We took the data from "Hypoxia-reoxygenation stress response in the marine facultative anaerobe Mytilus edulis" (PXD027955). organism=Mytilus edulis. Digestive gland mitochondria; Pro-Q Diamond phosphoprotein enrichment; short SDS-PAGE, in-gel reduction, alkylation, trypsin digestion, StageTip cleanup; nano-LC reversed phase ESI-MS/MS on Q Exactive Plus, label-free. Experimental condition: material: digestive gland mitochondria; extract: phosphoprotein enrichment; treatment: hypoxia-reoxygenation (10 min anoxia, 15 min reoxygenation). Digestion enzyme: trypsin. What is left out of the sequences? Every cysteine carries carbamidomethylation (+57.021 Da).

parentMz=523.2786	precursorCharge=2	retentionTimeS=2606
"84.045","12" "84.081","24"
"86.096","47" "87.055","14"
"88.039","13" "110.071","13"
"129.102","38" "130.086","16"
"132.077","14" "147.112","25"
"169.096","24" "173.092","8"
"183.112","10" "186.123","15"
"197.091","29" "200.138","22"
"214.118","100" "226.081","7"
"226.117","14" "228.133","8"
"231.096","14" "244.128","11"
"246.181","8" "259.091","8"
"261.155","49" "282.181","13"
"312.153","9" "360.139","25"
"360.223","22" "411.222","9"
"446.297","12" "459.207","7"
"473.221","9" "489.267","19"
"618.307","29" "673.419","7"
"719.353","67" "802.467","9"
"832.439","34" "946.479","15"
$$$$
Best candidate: VNITEEVNK, probability 0.99
Modified residues: none
Calculated mass: 1044.5451 Da
Error: -2.4 ppm
Backbone bonds with an ion: 8 of 8
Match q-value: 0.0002
Neutral mass: 1044.543 Da
Residues whose order the peaks leave open: none
Ions assigned: 84.05 [imm. E-H2O] | 84.08 [imm. K-NH3] | 86.10 [imm. L/I] | 87.06 [imm. N] | 129.10 [y1-H2O] | 130.09 [y1-NH3] | 147.11 [y1] | 186.12 [a2] | 197.09 [b2-NH3] | 200.14 [internal NI-CO] | 214.12 [b2] | 228.13 [internal NI] | 231.10 [internal TE] | 244.13 [y2-NH3] | 259.09 [internal EE] | 261.16 [y2] | 360.14 [internal TEE] | 360.22 [y3] | 411.22 [b4-NH3] | 459.21 [internal TEEV] | 473.22 [internal ITEE] | 489.27 [y4] | 618.31 [y5] | 719.35 [y6] | 832.44 [y7] | 946.48 [y8]